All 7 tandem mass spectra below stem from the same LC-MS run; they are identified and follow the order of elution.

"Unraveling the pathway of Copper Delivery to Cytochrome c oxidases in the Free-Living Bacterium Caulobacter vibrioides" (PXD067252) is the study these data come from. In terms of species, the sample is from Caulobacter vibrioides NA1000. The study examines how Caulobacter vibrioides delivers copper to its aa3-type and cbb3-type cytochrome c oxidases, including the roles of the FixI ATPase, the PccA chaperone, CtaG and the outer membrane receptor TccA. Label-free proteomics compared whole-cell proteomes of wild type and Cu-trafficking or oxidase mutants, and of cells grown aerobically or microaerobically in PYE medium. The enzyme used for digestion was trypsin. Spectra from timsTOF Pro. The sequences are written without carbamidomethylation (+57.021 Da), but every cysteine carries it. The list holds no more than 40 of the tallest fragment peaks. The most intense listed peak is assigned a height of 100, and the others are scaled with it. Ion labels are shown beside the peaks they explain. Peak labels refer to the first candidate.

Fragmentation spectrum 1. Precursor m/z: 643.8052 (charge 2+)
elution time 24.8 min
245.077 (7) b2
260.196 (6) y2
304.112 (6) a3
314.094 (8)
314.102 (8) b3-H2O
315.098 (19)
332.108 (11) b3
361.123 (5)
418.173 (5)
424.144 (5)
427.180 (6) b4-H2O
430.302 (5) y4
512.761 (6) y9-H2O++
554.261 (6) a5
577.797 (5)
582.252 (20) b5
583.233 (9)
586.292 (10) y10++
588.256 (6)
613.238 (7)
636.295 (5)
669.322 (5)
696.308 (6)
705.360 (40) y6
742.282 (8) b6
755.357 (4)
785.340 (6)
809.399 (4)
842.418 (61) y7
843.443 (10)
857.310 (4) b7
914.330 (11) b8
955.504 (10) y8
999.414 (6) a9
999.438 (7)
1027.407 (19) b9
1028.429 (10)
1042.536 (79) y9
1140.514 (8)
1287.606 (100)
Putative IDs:
1. DESLHCDGIIK | near certain, 99%
Elemental formula: C53H87N15O20S | Theoretical neutral mass: 1285.5973 Da | Share of listed intensity explained: 59% | Residues the ladder does not order: I10-K11

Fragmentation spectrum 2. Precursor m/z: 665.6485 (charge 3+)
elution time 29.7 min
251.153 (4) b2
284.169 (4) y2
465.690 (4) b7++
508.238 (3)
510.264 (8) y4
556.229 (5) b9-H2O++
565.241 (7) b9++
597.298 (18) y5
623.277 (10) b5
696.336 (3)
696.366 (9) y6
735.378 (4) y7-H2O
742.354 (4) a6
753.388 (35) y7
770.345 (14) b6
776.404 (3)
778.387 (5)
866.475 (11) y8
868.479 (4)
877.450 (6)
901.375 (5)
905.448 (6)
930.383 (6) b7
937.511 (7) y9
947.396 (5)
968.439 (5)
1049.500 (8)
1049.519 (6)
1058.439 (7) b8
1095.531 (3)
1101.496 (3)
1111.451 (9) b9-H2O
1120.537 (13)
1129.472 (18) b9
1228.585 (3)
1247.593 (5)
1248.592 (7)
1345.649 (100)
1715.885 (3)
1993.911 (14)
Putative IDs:
1. LHQEDFCQALGVSPEHK | near certain, 99%
Elemental formula: C86H131N25O28S | Theoretical neutral mass: 1993.9316 Da | Share of listed intensity explained: 46% | Residues the ladder does not order: L1-H2, Q3-D5, P14-E15, H16-K17

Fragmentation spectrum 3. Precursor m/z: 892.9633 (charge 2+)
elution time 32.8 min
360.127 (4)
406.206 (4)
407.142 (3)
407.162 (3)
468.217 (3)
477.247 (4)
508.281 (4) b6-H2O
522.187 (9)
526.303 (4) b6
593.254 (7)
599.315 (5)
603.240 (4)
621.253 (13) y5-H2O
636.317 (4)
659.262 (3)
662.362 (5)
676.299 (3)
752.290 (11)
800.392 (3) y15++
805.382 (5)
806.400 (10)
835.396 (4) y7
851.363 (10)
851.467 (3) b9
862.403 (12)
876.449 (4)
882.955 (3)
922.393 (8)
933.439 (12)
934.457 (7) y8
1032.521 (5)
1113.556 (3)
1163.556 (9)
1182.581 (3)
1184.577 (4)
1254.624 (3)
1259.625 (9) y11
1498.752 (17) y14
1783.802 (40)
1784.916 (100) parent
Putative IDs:
1. GKTPAAPLDVPVYEDGR | very likely, 90%
Elemental formula: C79H125N21O26 | Theoretical neutral mass: 1783.9105 Da | Share of listed intensity explained: 45% | Residues the ladder does not order: G1-K2, P4-A6, P7-D9, P11-R17
Probably mixed in: YGDADVMVAGGAEAAVCK, 2+, precursor 892.40. Ions: 477.25: y4, 752.29: b7, 805.38: y8, 851.36: b8, 862.40: y9, 922.39: b9, 933.44: y10, 1163.56: y12

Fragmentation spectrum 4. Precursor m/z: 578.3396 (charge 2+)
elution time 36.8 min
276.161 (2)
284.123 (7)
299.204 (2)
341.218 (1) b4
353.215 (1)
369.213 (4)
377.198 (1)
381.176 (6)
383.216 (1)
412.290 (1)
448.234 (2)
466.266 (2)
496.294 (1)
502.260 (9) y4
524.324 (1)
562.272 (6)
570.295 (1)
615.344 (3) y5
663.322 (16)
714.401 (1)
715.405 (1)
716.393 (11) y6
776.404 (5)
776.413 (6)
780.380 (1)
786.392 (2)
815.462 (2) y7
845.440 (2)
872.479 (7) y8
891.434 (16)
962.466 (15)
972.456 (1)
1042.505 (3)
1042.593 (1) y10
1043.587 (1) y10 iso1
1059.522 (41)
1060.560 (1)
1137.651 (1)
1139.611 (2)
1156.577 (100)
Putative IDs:
1. LGLGVTIPETR | very likely, 90%
Elemental formula: C51H90N14O16 | Theoretical neutral mass: 1154.6659 Da | Share of listed intensity explained: 12% | Residues the ladder does not order: G2-L3, P8-R11
Probably mixed in: QALMAFLAHR, 2+, precursor 579.31. Ions: 383.22: y3, 496.29: y4, 714.40: y6, 845.44: y7

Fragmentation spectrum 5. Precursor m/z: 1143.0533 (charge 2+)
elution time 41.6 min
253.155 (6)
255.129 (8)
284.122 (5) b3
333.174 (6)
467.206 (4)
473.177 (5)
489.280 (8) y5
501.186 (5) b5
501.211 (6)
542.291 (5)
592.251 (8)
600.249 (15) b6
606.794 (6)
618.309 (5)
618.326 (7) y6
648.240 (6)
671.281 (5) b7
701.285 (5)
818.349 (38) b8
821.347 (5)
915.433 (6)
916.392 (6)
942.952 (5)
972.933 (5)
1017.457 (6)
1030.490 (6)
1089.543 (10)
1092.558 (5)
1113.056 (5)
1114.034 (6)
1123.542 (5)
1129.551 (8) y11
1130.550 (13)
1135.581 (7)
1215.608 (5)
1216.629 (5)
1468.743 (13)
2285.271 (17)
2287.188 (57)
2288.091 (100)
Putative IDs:
1. GPEGCVAFPGAIPDALDEGVSAR | very likely, 90%
Elemental formula: C98H153N27O34S | Theoretical neutral mass: 2284.0794 Da | Share of listed intensity explained: 20% | Residues the ladder does not order: G1-E3, G4-C5, P9-I12, P13-D17, G19-R23

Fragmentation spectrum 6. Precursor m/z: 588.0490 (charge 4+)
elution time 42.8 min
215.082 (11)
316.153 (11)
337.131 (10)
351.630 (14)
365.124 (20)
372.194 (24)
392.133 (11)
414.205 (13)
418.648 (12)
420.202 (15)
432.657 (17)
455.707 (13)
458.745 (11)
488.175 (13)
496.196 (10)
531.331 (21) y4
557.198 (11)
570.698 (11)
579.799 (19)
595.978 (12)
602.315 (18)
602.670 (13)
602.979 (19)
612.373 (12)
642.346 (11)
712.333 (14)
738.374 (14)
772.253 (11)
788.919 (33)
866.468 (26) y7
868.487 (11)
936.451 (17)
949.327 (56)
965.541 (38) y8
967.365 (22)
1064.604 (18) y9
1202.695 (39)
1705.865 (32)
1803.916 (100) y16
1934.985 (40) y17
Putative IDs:
1. VLSDMPMAMTAHVVYTAIDRK | very likely, 90%
Elemental formula: C102H169N27O30S3 | Theoretical neutral mass: 2348.1691 Da | Share of listed intensity explained: 30% | Residues the ladder does not order: V1-D4, P6-H12, Y15-A17, I18-K21

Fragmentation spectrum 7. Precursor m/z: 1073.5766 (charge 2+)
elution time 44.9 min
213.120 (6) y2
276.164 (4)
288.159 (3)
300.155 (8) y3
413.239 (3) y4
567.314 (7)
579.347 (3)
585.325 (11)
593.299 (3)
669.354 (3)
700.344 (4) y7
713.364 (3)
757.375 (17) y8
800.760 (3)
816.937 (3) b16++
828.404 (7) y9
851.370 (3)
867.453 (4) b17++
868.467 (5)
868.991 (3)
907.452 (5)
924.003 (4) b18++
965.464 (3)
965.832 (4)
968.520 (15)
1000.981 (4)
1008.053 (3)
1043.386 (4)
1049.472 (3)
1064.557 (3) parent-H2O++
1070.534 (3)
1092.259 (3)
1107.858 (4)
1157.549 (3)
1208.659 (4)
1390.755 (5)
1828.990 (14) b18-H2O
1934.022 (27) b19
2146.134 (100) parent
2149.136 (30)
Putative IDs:
1. LLDHLETAAIQLAGGETISPP | very likely, 90%
Elemental formula: C95H156N24O32 | Theoretical neutral mass: 2145.1317 Da | Share of listed intensity explained: 58% | Residues the ladder does not order: L1-L12, G15-E16